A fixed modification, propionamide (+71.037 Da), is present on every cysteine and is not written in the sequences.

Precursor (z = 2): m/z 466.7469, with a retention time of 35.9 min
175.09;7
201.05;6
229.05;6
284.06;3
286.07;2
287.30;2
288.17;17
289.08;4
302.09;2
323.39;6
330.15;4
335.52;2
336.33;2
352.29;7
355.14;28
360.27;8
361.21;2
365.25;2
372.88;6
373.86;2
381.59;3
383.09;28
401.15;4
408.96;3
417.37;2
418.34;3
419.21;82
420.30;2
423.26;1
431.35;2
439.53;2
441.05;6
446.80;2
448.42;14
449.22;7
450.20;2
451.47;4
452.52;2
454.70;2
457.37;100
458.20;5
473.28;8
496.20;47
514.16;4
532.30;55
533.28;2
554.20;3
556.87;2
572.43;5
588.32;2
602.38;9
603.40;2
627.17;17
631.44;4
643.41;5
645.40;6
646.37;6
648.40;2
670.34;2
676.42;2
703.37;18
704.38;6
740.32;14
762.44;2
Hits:
#1 EGDVLMIR [high]
Theoretical neutral mass: 931.4797 Da | Mass error: -0.5 ppm | Precursor neutral mass: 931.479 Da
Fragment assignments: 175.09 y1, 288.17 y2, 419.21 y3, 532.30 y4, 631.44 y5, 302.09 b3, 401.15 b4, 514.16 b5, 645.40 b6, 284.06 b3-H2O, 383.09 b4-H2O, 496.20 b5-H2O, 627.17 b6-H2O, 740.32 b7-H2O, 457.37 parent-H2O(2+), 420.30 y3 isotope, 533.28 y4 isotope

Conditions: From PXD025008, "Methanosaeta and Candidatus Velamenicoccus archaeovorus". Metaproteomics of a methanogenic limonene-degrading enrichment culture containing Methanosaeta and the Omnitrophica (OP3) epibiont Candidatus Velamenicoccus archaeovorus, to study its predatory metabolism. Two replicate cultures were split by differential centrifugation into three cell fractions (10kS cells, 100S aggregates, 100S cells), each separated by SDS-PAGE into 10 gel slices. Experimental condition: run type: fraction series; organism: Methanosaeta and Candidatus Velamenicoccus archaeovorus (enrichment culture); material: cells; medium: methanogenic medium with limonene as carbon source; fraction: gel slice 02. Peptides were produced with trypsin as the protease. Acquired on LTQ Orbitrap Velos with CID. Fragment tolerance: 0.5 m/z.